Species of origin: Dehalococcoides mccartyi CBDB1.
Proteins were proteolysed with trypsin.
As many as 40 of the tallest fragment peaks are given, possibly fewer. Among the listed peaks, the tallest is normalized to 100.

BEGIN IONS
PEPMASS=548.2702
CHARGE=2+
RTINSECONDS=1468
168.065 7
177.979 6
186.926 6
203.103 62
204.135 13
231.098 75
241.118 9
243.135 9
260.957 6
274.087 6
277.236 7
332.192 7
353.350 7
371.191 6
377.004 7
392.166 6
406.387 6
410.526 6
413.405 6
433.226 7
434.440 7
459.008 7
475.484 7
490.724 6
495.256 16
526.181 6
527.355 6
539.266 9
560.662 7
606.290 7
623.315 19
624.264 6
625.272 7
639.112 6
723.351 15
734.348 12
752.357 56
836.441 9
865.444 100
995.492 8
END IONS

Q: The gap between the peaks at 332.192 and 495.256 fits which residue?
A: With a residue mass of 163.063, tyrosine (Y) matches the gap of 163.064.

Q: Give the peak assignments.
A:
y2+ +GK	204.14
y3+ +Q	332.19
y4+ +Y	495.26
y5+ +Q	623.32
y6+ +E	752.36
y7+ +L	865.44
y7++	433.23
b2+ +TE	231.10
y5-NH3+	606.29
y6-H2O+	734.35
a2+	203.10
precursor-H2O++	539.27
internal-EL	243.14
internal-LEQ	371.19

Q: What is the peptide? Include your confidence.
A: TELEQYQGK
How sure: 0.99

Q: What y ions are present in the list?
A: y2, y3, y4, y5, y6 and y7.